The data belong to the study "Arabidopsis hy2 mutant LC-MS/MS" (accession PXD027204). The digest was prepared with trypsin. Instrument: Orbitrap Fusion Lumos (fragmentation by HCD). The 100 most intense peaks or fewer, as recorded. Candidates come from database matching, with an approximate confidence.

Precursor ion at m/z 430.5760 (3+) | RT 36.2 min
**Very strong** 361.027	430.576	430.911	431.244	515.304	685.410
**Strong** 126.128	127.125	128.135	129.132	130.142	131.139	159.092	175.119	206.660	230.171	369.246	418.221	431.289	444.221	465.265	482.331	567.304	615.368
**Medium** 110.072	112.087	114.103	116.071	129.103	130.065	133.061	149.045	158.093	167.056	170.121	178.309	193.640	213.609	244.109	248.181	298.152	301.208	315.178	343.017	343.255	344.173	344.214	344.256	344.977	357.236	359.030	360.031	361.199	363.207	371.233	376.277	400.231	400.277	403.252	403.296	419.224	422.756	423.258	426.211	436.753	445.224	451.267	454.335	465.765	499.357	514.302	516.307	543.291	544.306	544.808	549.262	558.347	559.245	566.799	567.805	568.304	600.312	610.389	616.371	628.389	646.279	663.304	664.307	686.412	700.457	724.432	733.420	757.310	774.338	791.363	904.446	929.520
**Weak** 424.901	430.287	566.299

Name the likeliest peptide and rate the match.
[TMT6plex]-RIQNMGWR
Certainty: 99%
Close rivals: none in contention

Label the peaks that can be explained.
430.58 = precursor+++; 430.91 = precursor+++ isotope; 431.24 = precursor+++ 2nd isotope; 418.22 = y3; 175.12 = y1; 159.09 = imm W; 131.14 = reporter; 230.17 = tag ion; 129.13 = reporter; 128.14 = reporter; 130.14 = reporter; 465.27 = b6++; 126.13 = reporter; 127.13 = reporter; 482.33 = b2-NH3; 549.26 = y4; 663.30 = y5; 610.39 = b3-NH3; 371.23 = b4++; 499.36 = b2; 158.09 = y1-NH3; 465.77 = b6++ isotope; 193.64 = b1++; 112.09 = imm R-NH3; 724.43 = b4-NH3; 929.52 = b6; 419.22 = y3 isotope; 436.75 = b5++; 361.20 = y2; 904.45 = y7; 791.36 = y6; 774.34 = y6-NH3; 646.28 = y5-NH3; 344.17 = y2-NH3; 664.31 = y5 isotope; 424.90 = precursor-NH3+++

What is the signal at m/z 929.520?
m/z 929.520 = b6; the first 6 residues (RIQNMG), charge 1+.

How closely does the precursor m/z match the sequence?
Calculation gives m/z 430.5748, hence an error of +2.8 ppm.

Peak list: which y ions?
y1, y2, y3, y4, y5, y6 and y7.

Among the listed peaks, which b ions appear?
b1, b2, b4, b5 and b6.